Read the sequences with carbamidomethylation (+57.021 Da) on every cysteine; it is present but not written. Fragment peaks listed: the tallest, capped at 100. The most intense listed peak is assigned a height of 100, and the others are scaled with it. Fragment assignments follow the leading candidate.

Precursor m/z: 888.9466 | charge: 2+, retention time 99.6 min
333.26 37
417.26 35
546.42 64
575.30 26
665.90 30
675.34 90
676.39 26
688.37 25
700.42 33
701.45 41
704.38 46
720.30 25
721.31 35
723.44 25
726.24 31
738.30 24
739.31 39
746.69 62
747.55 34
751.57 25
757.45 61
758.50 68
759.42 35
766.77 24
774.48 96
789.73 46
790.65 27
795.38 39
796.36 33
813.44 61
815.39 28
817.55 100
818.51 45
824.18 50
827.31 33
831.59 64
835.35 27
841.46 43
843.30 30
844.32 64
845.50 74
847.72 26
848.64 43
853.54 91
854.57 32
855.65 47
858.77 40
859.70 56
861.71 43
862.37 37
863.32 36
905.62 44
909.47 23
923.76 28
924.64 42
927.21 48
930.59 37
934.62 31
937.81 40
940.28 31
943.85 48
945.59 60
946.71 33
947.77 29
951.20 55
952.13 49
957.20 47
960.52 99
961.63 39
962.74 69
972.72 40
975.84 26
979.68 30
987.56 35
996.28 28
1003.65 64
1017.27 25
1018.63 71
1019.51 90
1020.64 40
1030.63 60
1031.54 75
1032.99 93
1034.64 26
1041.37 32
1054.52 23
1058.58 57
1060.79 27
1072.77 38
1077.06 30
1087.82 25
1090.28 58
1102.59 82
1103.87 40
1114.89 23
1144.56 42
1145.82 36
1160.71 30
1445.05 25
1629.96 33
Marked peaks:
  333.26 y2
  575.30 y4
  704.38 y5
  817.55 y6
  1160.71 y9
  546.42 b5
  831.59 b8
  960.52 b9
  1445.05 b13
  818.51 y6 M+1
  961.63 b9 M+1
Proposed sequence: TSLEDATLQ[+0.9840]IEELWK
Match confidence: 45%
Runners-up: TSLEDATLQIEELWK with an M+1 precursor (15%)
The 1 Da shift has two readings: isotope or deamidation.
Precursor neutral mass: 1775.879 Da

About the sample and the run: Source organism: Homo sapiens. The sample: strain: 38HK (HPV38 E6/E7-transformed keratinocytes); material: nuclear protein extract; extract: tandem affinity purification (IgG then calmodulin). Peptides were generated by digestion with trypsin. Spectra were recorded on LTQ Orbitrap Elite using CID fragmentation. Fragment tolerance: 0.5 m/z.